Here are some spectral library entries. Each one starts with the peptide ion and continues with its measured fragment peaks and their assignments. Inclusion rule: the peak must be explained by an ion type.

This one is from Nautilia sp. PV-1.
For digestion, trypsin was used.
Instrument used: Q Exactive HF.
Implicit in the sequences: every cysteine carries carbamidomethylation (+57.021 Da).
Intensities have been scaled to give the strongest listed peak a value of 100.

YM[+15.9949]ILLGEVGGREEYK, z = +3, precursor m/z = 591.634
m=129.102;h=14 "y(1)-H2O"
m=130.086;h=11 "y(1)-NH3"
m=136.076;h=100 "Imm-Y"
m=147.113;h=23 "y(1)"
m=187.071;h=9 "internal GE"
m=199.180;h=46 "internal IL-CO"
m=227.175;h=35 "internal IL"
m=233.132;h=16 "internal M[+15.9949]I-CO"
m=247.107;h=27 "b(2)-CH4SO"
m=261.126;h=12 "internal M[+15.9949]I"
m=300.155;h=18 "internal LGE"
m=310.176;h=30 "y(2)"
m=311.106;h=72 "b(2)"
m=374.210;h=15 "internal M[+15.9949]IL"
m=424.190;h=25 "b(3)"
m=469.240;h=19 "y(8)(2+)"
m=562.272;h=38 "y(10)(2+)"
m=570.301;h=9 "parent-CH4SO(3+)"
m=618.814;h=55 "y(11)(2+)"
m=675.357;h=38 "y(12)(2+)"
m=731.898;h=40 "y(13)(2+)"
m=781.381;h=7 "y(6)"
m=820.393;h=7 "y(7)-H2O"
m=821.380;h=8 "y(7)-NH3"
m=838.405;h=50 "y(7)"
m=937.472;h=33 "y(8)"
m=1066.515;h=11 "y(9)"
m=1123.536;h=64 "y(10)"
m=1236.620;h=37 "y(11)"
m=1349.697;h=8 "y(12)"
Probability correct: 99%

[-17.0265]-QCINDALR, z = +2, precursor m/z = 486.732
m=175.119;h=100 "y(1)"
m=272.069;h=65 "b(2)"
m=359.238;h=12 "y(3)"
m=422.697;h=14 "y(7)-NH3(2+)"
m=474.264;h=11 "y(4)"
m=571.280;h=11 "y(5)-NH3"
m=588.308;h=75 "y(5)"
m=701.389;h=41 "y(6)"
Probability correct: 99%

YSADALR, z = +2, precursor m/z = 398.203
m=131.082;h=1 "internal SA-CO"
m=136.076;h=100 "Imm-Y"
m=158.092;h=3 "y(1)-NH3"
m=159.076;h=2 "internal SA"
m=175.119;h=15 "y(1)"
m=185.128;h=1 "internal AL"
m=187.071;h=2 "internal AD"
m=223.107;h=24 "a(2)"
m=233.092;h=7 "b(2)-H2O"
m=251.102;h=5 "b(2)"
m=258.108;h=3 "internal ADA"
m=271.176;h=4 "y(2)-NH3"
m=274.103;h=1 "internal SAD"
m=288.202;h=5 "y(2)"
m=342.213;h=1 "y(3)-NH3"
m=345.140;h=3 "internal SADA"
m=359.239;h=28 "y(3)"
m=474.266;h=15 "y(4)"
m=545.303;h=39 "y(5)"
m=614.323;h=2 "y(6)-H2O"
m=615.313;h=1 "y(6)-NH3"
m=632.335;h=56 "y(6)"
Probability correct: 99%

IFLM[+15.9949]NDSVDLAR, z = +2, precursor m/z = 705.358
m=120.081;h=100 "Imm-F"
m=175.119;h=17 "y(1)"
m=233.132;h=12 "internal LM[+15.9949]-CO"
m=233.165;h=83 "a(2)"
m=246.156;h=12 "y(2)"
m=261.127;h=27 "internal LM[+15.9949]"
m=261.160;h=71 "b(2)"
m=359.240;h=32 "y(3)"
m=374.244;h=14 "b(3)"
m=474.267;h=30 "y(4)"
m=510.227;h=10 "y(9)-NH3(2+)"
m=518.740;h=20 "y(9)(2+)"
m=543.282;h=20 "y(10)-CH4SO(2+)"
m=573.334;h=16 "y(5)"
m=575.281;h=13 "y(10)(2+)"
m=660.367;h=49 "y(6)"
m=775.394;h=38 "y(7)"
m=889.436;h=99 "y(8)"
m=972.473;h=36 "y(9)-CH4SO"
m=1036.474;h=49 "y(9)"
m=1085.559;h=51 "y(10)-CH4SO"
m=1149.554;h=33 "y(10)"
m=1296.620;h=10 "y(11)"
Probability correct: 99%